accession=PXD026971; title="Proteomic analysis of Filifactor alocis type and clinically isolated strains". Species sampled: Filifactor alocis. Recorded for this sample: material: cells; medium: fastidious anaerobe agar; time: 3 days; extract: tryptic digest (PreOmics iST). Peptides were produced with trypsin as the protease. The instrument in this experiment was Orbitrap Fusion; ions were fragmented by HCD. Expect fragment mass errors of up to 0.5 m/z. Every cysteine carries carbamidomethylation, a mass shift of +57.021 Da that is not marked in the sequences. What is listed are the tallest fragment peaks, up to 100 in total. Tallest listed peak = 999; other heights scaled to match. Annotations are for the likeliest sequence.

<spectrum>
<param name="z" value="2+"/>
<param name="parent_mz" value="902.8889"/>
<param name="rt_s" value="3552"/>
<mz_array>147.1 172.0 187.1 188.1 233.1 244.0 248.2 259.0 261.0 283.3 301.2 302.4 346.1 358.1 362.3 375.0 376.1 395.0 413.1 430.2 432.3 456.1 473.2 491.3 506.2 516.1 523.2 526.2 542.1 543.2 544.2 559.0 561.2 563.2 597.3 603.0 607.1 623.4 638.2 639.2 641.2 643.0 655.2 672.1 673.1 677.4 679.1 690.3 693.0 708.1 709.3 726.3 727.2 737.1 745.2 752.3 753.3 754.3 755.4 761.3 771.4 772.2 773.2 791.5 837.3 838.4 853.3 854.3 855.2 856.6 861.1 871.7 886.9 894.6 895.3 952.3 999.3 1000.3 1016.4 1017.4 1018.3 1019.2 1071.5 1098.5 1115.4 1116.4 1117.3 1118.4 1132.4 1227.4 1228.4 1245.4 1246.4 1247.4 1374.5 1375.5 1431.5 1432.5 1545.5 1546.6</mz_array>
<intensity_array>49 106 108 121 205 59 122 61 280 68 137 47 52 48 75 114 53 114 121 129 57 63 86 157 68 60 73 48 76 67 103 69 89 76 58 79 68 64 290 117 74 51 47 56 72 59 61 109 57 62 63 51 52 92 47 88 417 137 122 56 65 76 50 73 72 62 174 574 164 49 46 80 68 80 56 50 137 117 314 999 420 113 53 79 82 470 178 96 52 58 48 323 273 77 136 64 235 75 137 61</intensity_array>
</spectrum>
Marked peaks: {"y1 +K": 147.1, "y2 +T": 248.2, "y4 +EN": 491.3, "y5 +F": 638.2, "y6 +N": 752.3, "y7 +T": 853.3, "y8 +Y": 1016.4, "y9 +V": 1115.4, "y14 2+": 837.3, "b2 +ME": 261.0, "b3 +N": 375.0, "b5 +GE": 561.2, "b6 +E": 690.3, "b8 +VY": 952.3, "y4-H2O": 473.2, "y8-NH3": 999.3, "y9-NH3": 1098.5, "y10-NH3": 1227.4, "b3-NH3": 358.1, "b5-NH3": 544.2, "b6-H2O": 672.1, "b6-NH3": 673.1, "b7-NH3": 772.2, "a2": 233.1, "y5 isotope": 639.2, "y10-NH3 isotope": 1228.4}
Call: MENGEEVYTNFENTK
How sure: 99%
Close rivals: nothing close
Calculated monoisotopic mass: 1803.7621 Da | Mass error: +0.6 ppm | Explained intensity: 26% | Backbone bonds with an ion: 12 of 14 | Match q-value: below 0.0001 | Observed mass: 1803.763 Da